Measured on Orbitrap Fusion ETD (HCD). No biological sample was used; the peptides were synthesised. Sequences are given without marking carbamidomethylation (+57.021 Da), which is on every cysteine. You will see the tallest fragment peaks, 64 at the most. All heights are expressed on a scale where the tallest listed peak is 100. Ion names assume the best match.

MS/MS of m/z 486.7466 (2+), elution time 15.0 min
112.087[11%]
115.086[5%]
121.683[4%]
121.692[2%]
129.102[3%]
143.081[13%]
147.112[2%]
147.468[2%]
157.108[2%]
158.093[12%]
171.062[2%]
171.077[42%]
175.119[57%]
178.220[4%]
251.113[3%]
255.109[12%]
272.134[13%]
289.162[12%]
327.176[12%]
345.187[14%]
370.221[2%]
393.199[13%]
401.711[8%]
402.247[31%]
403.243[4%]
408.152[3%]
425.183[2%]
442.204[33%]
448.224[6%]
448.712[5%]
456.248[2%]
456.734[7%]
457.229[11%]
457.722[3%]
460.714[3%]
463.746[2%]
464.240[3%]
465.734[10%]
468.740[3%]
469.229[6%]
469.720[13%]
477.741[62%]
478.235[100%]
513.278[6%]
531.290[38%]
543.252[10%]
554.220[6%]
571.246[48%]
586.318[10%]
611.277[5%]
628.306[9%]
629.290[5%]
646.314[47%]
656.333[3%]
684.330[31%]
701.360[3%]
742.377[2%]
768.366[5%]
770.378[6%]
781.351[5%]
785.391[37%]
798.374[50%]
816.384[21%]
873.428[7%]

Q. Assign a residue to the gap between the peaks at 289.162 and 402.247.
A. The spacing of 113.085 matches leucine or isoleucine (L/I), whose residue mass is 113.084.

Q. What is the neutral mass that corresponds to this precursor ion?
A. Subtract 1.00728 from the m/z and multiply the result by 2: 971.479 Da.

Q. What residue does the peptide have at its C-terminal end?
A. Arginine, written R.

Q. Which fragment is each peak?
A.
m/z 112.087: imm R-17
m/z 143.081: a1
m/z 157.108: y1-18
m/z 158.093: y1-17
m/z 171.077: b1
m/z 175.119: y1
m/z 272.134: y2-17
m/z 289.162: y2
m/z 327.176: b2
m/z 393.199: y6-17^2
m/z 401.711: y6^2
m/z 402.247: y3
m/z 442.204: b3
m/z 477.741: prec-18^2
m/z 478.235: prec-17^2
m/z 513.278: y4-18
m/z 531.290: y4
m/z 543.252: a4
m/z 554.220: b4-17
m/z 571.246: b4
m/z 628.306: y5-18
m/z 629.290: y5-17
m/z 646.314: y5
m/z 656.333: a5
m/z 684.330: b5
m/z 770.378: a6
m/z 781.351: b6-17
m/z 785.391: y6-17
m/z 798.374: b6

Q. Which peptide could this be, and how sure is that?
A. [+42.0106]-QRDELNR
How sure: fairly high, 90%
Other contenders: -

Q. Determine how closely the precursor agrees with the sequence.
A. Since the calculated m/z is 486.7465, the error works out to +0.2 ppm.